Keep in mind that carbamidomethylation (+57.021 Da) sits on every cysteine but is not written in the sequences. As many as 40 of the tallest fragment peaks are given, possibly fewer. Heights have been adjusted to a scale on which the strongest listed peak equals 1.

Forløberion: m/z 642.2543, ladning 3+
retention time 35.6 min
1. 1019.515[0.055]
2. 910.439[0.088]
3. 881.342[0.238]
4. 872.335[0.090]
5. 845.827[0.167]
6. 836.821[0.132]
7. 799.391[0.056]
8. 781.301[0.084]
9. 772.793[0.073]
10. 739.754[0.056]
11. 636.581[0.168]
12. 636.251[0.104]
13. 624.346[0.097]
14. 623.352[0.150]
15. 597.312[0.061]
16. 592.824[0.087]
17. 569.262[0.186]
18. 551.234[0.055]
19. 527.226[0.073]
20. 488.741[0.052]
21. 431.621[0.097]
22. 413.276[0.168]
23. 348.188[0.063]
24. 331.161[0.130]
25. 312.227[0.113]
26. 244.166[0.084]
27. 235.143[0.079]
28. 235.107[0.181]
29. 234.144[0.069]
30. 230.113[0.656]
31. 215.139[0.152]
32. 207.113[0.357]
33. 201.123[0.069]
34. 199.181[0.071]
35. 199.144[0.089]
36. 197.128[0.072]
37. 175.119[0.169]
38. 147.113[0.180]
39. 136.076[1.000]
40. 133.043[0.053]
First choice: YAENCADGQCTAVVGGSK + a calcium ion in place of two protons (+37.947 Da) (site open) - uncertain, 40%
Neutral mass: 1923.741 Da
Peak annotations: 147.113: y1 | 234.144: y2 | 348.188: y4 | 781.301: y15^2 | 845.827: y16^2 | 881.342: y17^2 | 235.107: b2 | 331.161: y4-NH3 | 772.793: y15-NH3^2 | 836.821: y16-H2O^2 | 872.335: y17-H2O^2 | 207.113: a2 | 636.251: parent-H2O^3 | 636.581: parent-NH3^3 | 199.144: int VV | 133.043: imm C(cam) | 136.076: imm Y

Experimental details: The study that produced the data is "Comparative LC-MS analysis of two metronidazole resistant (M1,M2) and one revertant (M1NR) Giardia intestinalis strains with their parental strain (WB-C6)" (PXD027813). Organism(s): Giardia lamblia ATCC 50803. Proteomic comparison of two UV-mutagenesis-derived, in vitro selected metronidazole-resistant Giardia intestinalis lines (M1, M2) and a spontaneous sensitive revertant (M1NR) with their parental line WB-C6, to find changes underlying metronidazole resistance. Four replicates per line were grown without metronidazole; M1 was also grown with 20 µM metronidazole. The sample: material: trophozoite cells; medium: TYI-S-33; strain: WB-C6; genotype: parental, metronidazole sensitive. The protein sample was treated with trypsin for digestion. Instrument used: Q Exactive Plus. Fragmentation used: HCD.